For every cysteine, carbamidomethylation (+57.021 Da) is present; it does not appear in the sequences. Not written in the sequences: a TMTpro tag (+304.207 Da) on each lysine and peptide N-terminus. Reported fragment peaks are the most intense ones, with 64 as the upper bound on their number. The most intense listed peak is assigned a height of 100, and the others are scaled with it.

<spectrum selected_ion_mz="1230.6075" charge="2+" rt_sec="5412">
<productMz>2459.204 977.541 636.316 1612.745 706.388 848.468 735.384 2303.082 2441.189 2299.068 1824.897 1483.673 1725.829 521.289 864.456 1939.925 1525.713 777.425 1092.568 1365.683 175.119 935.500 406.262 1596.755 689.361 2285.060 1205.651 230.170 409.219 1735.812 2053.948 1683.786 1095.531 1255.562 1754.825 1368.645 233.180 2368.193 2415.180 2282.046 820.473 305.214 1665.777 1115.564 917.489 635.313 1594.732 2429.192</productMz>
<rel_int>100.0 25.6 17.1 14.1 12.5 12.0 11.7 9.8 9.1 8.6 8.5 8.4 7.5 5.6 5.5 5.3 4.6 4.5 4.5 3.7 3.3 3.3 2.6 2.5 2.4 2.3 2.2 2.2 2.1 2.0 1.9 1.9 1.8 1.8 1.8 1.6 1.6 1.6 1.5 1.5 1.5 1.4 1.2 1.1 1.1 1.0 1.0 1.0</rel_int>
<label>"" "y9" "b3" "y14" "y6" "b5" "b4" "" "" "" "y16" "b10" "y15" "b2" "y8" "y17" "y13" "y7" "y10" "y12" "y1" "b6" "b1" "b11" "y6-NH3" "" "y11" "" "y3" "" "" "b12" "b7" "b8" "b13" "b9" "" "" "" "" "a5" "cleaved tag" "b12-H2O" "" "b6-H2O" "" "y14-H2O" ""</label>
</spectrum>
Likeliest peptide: TDDVISCCLDLSAPSISFR
Confidence: 99%
Mods: only the fixed ones; Chemical formula: C98[13C]7H171N25[15N]2O36S2; Monoisotopic mass: 2459.1997 Da; Mass error: +0.3 ppm; Matched intensity: 56%; Bonds covered: 15 of 18; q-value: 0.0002; Protein: Ryanodine receptor 2 (Ryr2, B0LPN4); Location: 744-762

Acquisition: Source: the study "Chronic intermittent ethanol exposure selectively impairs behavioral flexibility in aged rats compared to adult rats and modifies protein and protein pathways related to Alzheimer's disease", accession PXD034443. Sample origin: Rattus norvegicus. Recorded for this sample: material: hippocampus; time: aged (70 weeks old at start); tmt mix: ethanol gavage and water gavage rats; fraction: 22. Digestion enzyme: trypsin. What were the spectra measured on? Q Exactive HF.